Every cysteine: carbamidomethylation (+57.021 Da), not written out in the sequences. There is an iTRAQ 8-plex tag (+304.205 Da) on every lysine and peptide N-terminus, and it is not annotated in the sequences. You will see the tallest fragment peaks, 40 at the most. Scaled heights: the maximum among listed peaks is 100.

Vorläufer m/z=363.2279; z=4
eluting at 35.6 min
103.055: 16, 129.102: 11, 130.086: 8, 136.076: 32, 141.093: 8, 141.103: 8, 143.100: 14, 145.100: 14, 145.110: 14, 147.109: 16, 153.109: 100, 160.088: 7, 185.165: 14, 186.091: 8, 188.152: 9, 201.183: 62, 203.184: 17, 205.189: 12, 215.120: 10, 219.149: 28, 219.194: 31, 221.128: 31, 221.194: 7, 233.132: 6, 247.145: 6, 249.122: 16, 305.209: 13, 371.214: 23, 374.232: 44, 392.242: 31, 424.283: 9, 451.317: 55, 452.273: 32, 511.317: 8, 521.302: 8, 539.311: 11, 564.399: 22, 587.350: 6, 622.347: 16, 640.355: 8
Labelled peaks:
451.317 y1+ +K
564.399 y2+ +L
392.242 b1+ +S
539.311 b2+ +F
640.355 b3+ +T
521.302 b2-H2O+
622.347 b3-H2O+
511.317 a2+
305.209 cleaved tag
Interpretation: SFTFVLK (prob. 0.99)
Mods: only the fixed ones; Calculated monoisotopic mass: 1448.8853 Da; Precursor error: -1.9 ppm; Matched intensity: 22%; Bonds covered: 5 of 6; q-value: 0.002; From protein: Large ribosomal subunit protein uL11 (rplK, B0JNQ4); Organism: Microcystis aeruginosa

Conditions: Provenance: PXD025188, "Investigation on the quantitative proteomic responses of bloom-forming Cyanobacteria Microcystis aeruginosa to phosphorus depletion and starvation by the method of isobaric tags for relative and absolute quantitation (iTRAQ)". The material is from Microcystis aeruginosa. Recorded for this sample: strain: FACHB-905; material: cells; medium: BG-11 with varied phosphorus; time: 7 days; mixed conditions: phosphorus 5.4 mg/L (2 replicates), 0.054 mg/L (3 replicates), 0 mg/L (3 replicates); fraction: SCX fraction 7. The digest was prepared with trypsin. These are HCD spectra acquired on Q Exactive HF.